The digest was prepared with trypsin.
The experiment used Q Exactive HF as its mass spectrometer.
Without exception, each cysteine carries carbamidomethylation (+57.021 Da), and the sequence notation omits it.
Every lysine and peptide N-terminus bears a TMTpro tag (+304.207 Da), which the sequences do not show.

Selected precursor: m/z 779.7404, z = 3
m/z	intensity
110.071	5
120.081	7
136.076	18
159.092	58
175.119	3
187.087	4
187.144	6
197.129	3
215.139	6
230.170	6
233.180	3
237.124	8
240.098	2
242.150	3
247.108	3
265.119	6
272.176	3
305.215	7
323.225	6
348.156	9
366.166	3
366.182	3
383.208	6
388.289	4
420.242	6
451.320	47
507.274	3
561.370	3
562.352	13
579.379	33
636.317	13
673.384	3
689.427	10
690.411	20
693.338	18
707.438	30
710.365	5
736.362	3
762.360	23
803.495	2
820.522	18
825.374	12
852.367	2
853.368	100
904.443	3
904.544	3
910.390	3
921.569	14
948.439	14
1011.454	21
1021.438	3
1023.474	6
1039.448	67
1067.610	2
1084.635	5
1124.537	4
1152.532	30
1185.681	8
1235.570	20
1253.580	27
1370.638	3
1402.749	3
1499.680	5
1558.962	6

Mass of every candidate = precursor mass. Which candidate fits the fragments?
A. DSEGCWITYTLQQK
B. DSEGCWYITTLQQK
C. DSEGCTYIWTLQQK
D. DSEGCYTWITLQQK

A = DSEGCWITYTLQQK.

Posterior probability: 99%
Ion assignments:
853.368  b5
1039.448  b6
159.092  immonium W
451.320  y1
579.379  y2
707.438  y3
1152.532  b7
1253.580  b8
1011.454  a6
1235.570  b8-H2O
690.411  y3-NH3
693.338  b4
136.076  immonium Y
820.522  y4
921.569  y5
636.317  b3
562.352  y2-NH3
825.374  a5
689.427  y3-H2O
348.156  TYT-H2O internal
1185.681  y7
237.124  TY-CO internal
305.215  tag ion
265.119  TY internal
420.242  b1
187.144  IT-CO internal
215.139  IT internal
1084.635  y6
1499.680  b10-H2O
1124.537  a7
197.129  IT-H2O internal
561.370  y2-H2O
507.274  b2
247.108  TY-H2O internal
366.166  TYT internal
242.150  LQ internal
904.544  y5-NH3
1021.438  b6-H2O
1067.610  y6-NH3
803.495  y4-NH3